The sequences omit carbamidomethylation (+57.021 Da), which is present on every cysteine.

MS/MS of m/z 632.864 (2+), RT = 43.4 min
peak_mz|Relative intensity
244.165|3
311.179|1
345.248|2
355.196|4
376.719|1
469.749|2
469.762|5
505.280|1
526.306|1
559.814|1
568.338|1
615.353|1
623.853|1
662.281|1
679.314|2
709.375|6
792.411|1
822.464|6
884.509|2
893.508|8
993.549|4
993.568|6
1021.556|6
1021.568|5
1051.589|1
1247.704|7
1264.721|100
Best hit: GRPAPMVLAQPK 99%
Modifications: none
Chemical formula: C56H97N17O14S
Theoretical neutral mass: 1263.7122 Da
Cleavages seen: 7 of 11
Order not fixed by the main ion series: G1-R2, A4-V7
Fragment annotation: 244.165 -> y2, 311.179 -> b3, 355.196 -> b7^2+, 526.306 -> y10^2+, 559.814 -> b11^2+, 623.853 -> p-H2O^2+, 709.375 -> b7, 822.464 -> b8, 893.508 -> b9, 993.568 -> a10, 1021.556 -> b10, 1051.589 -> y10, 1264.721 -> p

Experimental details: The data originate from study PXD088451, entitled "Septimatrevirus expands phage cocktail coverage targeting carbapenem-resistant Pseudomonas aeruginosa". Septimatrevirus and Pbunavirus phages were isolated and characterized for host range against carbapenem-resistant Pseudomonas aeruginosa, cytotoxicity and cocktail stability. Proteomics was used to characterize a purified phage preparation (virion proteins); a single run is deposited. For digestion, trypsin was used. Data acquired on timsTOF HT.